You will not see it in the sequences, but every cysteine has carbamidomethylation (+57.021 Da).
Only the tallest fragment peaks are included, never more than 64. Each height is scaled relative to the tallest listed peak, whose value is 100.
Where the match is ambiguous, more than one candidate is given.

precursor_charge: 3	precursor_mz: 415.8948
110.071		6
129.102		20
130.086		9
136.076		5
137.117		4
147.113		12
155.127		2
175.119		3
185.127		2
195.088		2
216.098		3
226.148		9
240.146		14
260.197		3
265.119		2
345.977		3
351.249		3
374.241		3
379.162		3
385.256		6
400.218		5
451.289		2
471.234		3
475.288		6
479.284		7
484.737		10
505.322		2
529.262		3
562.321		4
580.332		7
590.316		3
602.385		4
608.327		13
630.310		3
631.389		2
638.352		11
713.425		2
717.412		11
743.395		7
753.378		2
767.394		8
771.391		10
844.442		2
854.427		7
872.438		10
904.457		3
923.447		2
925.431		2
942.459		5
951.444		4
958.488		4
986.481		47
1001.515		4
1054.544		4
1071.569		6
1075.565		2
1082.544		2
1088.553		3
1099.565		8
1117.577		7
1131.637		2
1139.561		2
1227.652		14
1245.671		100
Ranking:
1) RKGHEYTNIK [99%]
Calculated monoisotopic mass: 1244.6626 Da
Precursor error: +0.0 ppm
Matched intensity: 75%
Backbone bonds with an ion: 7 of 9
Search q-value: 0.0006
Protein match: Tyrosine-protein phosphatase non-receptor type 11 (PTPN11, Q06124)
Protein positions: 537-546
Protein's organism: Homo sapiens
Precursor neutral mass: 1244.663 Da
Order taken from the database: R1-G3
What each peak is: 110.07 = immonium H; 129.10 = y1-H2O+; 130.09 = y1-NH3+; 136.08 = immonium Y; 147.11 = y1+; 195.09 = int(GH); 216.10 = int(TN); 240.15 = b4++; 260.20 = y2+; 265.12 = int(YT); 374.24 = y3+; 379.16 = int(YTN); 451.29 = a4+; 475.29 = y4+; 479.28 = b4+; 484.74 = b8-H2O++; 580.33 = a5+; 590.32 = b5-H2O+; 608.33 = b5+; 638.35 = y5+; 743.40 = a6+; 753.38 = b6-H2O+; 767.39 = y6+; 771.39 = b6+; 844.44 = a7+; 854.43 = b7-H2O+; 872.44 = b7+; 904.46 = y7+; 958.49 = a8+; 986.48 = b8+; 1071.57 = y9-H2O+; 1082.54 = b9-NH3+; 1099.57 = b9+; 1245.67 = p+

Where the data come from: Sample: Homo sapiens. Proteins were cut into peptides with trypsin. The instrument used was Orbitrap Fusion Lumos. Where isotope peaks gave a fragment's charge, it was converted to its singly charged m/z.